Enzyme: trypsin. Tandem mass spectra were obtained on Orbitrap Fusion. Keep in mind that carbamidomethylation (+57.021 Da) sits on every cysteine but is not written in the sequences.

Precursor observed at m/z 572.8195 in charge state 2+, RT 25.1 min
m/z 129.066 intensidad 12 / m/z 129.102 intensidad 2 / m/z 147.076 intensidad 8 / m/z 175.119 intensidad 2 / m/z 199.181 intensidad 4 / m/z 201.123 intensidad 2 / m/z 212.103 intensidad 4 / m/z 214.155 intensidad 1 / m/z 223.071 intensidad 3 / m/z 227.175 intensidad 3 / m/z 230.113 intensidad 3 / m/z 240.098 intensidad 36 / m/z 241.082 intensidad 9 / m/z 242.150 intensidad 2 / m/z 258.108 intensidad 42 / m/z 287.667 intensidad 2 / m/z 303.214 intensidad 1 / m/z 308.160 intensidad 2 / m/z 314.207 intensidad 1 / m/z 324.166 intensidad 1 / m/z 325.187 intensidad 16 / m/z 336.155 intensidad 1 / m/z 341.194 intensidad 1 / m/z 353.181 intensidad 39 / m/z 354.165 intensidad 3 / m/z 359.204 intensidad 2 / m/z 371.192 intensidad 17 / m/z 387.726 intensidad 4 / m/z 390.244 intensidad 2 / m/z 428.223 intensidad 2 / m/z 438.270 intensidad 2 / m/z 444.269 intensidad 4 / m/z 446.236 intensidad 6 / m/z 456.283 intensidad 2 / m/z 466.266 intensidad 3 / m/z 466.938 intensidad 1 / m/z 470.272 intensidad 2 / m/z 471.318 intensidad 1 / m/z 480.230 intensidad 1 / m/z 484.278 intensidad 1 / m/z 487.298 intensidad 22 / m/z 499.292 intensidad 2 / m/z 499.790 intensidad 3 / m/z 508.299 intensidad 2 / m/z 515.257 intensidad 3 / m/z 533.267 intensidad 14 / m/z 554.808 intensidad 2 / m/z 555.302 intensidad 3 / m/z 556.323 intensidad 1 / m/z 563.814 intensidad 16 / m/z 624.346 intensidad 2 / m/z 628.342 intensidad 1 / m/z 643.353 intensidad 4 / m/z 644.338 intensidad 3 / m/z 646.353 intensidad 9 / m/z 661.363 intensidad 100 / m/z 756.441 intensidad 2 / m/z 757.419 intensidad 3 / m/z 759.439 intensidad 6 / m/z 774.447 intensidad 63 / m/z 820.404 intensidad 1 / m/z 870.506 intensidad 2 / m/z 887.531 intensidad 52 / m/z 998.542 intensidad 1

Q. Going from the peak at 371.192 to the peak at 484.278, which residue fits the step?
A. A difference of 113.086 is observed; it matches leucine or isoleucine (L/I), residue mass 113.084.

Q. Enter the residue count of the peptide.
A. The peptide is 10 residues long.

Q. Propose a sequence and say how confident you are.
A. EQLLSSPSRK
Estimated probability: 99%
Other contenders: -

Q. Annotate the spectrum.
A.
ion	m/z
y2	303.214
y3	390.244
y4	487.298
y5²⁺	287.667
y6	661.363
y7	774.447
y7²⁺	387.726
y8	887.531
y8²⁺	444.269
y9²⁺	508.299
b2	258.108
b3	371.192
b4	484.278
y1-H2O	129.102
y4-NH3	470.272
y5-H2O	556.323
y6-H2O	643.353
y6-NH3	644.338
y7-H2O	756.441
y7-NH3	757.419
y8-NH3	870.506
y9-H2O²⁺	499.292
y9-NH3²⁺	499.790
b2-H2O	240.098
b2-NH3	241.082
b3-H2O	353.181
b3-NH3	354.165
b4-H2O	466.266
a2	230.113
a4	456.283
precursor-H2O²⁺	563.814
internal LL-CO	199.181
internal LS	201.123
internal QL-CO	214.155
internal LL	227.175
internal QL	242.150
internal LLS	314.207
internal PSR	341.194
internal SPSR	428.223